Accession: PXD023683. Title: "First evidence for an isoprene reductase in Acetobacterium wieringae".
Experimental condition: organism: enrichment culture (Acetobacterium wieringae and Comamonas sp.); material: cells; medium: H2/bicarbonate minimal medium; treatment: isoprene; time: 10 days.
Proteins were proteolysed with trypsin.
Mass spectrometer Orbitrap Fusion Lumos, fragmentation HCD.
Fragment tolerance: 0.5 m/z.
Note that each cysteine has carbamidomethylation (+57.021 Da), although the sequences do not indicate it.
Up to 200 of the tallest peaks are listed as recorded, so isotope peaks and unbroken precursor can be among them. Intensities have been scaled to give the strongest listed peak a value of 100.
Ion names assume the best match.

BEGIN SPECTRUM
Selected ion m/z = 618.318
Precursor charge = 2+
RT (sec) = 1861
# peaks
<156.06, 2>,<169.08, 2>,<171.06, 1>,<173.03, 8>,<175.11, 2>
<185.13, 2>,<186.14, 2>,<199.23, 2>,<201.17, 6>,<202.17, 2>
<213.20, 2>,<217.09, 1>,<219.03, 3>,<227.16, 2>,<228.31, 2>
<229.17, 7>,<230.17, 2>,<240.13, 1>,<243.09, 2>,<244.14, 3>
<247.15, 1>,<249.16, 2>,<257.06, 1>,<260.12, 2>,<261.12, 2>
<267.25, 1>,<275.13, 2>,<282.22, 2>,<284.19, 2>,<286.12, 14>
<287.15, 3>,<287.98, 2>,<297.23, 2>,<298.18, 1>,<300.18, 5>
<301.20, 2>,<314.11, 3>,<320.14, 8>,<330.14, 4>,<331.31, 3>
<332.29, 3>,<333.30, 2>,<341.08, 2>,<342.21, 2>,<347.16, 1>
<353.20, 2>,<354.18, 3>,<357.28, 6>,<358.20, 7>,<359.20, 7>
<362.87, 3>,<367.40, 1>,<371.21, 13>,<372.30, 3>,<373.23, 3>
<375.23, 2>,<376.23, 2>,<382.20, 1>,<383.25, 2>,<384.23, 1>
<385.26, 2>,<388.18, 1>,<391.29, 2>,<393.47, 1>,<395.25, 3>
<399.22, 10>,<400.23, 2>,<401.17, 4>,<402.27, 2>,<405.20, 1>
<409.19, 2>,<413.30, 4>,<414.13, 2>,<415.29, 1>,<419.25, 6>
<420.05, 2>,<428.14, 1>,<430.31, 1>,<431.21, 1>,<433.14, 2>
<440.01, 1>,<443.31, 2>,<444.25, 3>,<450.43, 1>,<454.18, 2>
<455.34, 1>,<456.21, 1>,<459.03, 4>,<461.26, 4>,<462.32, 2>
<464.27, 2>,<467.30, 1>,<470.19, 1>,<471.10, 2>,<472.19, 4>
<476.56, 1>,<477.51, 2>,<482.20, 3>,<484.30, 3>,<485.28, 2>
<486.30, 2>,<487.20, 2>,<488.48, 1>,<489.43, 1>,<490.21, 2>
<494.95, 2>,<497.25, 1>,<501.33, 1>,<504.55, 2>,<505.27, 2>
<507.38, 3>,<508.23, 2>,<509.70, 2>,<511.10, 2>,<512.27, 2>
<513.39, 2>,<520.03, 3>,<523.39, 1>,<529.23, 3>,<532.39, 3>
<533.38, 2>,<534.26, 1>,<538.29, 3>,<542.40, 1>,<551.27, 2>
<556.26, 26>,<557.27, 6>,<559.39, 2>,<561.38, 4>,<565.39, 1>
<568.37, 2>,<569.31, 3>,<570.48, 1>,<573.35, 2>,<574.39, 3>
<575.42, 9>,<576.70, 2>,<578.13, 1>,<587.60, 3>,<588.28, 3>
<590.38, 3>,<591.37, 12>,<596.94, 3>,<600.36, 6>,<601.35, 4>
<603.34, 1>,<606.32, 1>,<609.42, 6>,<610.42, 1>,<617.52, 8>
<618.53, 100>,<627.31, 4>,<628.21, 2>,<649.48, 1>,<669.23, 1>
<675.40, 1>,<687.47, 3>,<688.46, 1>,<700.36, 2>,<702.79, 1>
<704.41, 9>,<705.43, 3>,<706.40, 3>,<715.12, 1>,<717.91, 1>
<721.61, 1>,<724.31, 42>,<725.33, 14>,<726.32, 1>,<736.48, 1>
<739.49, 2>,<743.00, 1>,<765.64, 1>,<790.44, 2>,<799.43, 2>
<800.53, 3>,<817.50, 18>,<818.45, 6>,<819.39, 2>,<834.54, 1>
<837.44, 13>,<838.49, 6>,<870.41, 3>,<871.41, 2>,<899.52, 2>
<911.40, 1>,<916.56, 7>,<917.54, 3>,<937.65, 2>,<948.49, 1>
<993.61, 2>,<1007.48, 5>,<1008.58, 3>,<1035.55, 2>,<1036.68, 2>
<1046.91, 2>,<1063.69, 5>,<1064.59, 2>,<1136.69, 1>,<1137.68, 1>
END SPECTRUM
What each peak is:
- y1, 156.06
- a2, 201.17
- b2, 229.17
- y2, 243.09
- b3, 286.12
- y3, 330.14
- a4, 371.21
- b4, 399.22
- b4 13C, 400.23
- y8(2+), 419.25
- a5, 484.30
- y5, 556.26
- y5 13C, 557.27
- b6-H2O, 591.37
- y6, 627.31
- y6 13C, 628.21
- y7, 724.31
- y7 13C, 725.33
- y8, 837.44
- y8 13C, 838.49
- b10, 993.61
- y10, 1007.48
- y10 13C, 1008.58
First choice: VEGILPAPESSH 99%
PTMs: none; Molecular formula: C54H86N14O19; Monoisotopic mass: 1234.6194 Da; Intensity explained: 28%; Backbone bonds with an ion: 9 of 11; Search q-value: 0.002; Cleavage: one end was not made by the enzyme